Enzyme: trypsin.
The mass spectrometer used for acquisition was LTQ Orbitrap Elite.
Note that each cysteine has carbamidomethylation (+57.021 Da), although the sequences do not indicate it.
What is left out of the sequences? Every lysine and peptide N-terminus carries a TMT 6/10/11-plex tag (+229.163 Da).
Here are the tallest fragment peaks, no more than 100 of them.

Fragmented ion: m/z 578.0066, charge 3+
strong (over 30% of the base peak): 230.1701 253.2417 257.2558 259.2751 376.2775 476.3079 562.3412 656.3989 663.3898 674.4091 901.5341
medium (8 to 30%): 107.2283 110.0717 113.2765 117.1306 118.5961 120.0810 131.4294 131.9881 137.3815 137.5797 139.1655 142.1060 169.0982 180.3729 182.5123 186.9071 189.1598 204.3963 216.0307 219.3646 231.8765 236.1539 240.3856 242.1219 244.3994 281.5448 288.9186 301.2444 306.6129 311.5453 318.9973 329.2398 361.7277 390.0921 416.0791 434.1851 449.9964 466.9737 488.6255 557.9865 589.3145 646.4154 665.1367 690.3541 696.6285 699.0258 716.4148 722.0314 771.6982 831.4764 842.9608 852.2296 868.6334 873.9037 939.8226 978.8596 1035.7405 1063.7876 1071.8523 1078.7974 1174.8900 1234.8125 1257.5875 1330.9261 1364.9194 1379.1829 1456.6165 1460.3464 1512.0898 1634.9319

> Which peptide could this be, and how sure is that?
VFPTINPATGEK
Estimated confidence: 0.99
Close rivals: none in contention

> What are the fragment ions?
y1 +K (376.28); y3 +GE (562.34); y4 +T (663.39); y6 +PA (831.48); b1 +V (329.24); b2 +F (476.31); b4 +PT (674.41); b6 +IN (901.53); y5-18 (716.41); b4-18 (656.40); a1 (301.24); a4 (646.42); imm F (120.08); cleaved tag (230.17)

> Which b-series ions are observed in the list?
b1, b2, b4 and b6.

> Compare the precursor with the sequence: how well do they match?
The calculated value is m/z 578.0064, and the resulting error is +0.4 ppm.

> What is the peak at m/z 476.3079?
m/z 476.3079: b2, the first 2 residues (VF), charge 1+.

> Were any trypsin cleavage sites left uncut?
None.